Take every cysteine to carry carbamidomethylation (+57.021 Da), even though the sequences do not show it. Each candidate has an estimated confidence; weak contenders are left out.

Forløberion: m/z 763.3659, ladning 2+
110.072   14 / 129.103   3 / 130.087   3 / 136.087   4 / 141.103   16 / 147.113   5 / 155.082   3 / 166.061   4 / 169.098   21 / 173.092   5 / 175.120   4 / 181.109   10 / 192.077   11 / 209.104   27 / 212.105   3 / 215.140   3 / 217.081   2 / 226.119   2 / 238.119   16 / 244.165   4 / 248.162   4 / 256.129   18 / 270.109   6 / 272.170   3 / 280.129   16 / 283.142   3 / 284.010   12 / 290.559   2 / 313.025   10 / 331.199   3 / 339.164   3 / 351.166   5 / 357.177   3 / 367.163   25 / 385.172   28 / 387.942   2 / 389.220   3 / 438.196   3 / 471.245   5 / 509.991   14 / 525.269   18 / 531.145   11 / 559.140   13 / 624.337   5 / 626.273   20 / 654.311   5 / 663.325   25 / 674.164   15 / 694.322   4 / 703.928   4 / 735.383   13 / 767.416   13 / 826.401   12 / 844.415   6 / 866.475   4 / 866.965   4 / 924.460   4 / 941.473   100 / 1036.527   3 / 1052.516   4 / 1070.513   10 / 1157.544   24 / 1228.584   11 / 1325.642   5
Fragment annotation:
147.11 y1 +K
248.16 y2 +T
525.27 y4 +NY
624.34 y5 +V
844.42 y7 +GY
941.47 y8 +P
471.25 y8^2
1070.51 y9 +E
1157.54 y10 +S
1228.58 y11 +A
1325.64 y12 +P
663.33 y12^2
129.10 y1-H2O
130.09 y1-NH3
826.40 y7-H2O
924.46 y8-NH3
1052.52 y9-H2O
654.31 y12-H2O^2
280.13 b3-H2O
351.17 b4-H2O
438.20 b5-H2O
173.09 a2
141.10 internal AP-CO
155.08 internal PG
169.10 internal AP
217.08 internal SE
238.12 internal PAS-H2O
256.13 internal PAS
385.17 internal PASE
694.32 internal PGYVNY
Best hit: EAPASEPGYVNYTK (0.99)
PTMs: none
Formula: C68H100N16O24
Calculated monoisotopic mass: 1524.7096 Da
Mass error: +5.0 ppm
Matched intensity: 58%
Species: Homo sapiens
Observed mass: 1524.717 Da
Residues the ladder does not order: E1-A2, G8-Y9, N11-Y12

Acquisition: Sample: Homo sapiens. The experiment used HCD for fragmentation.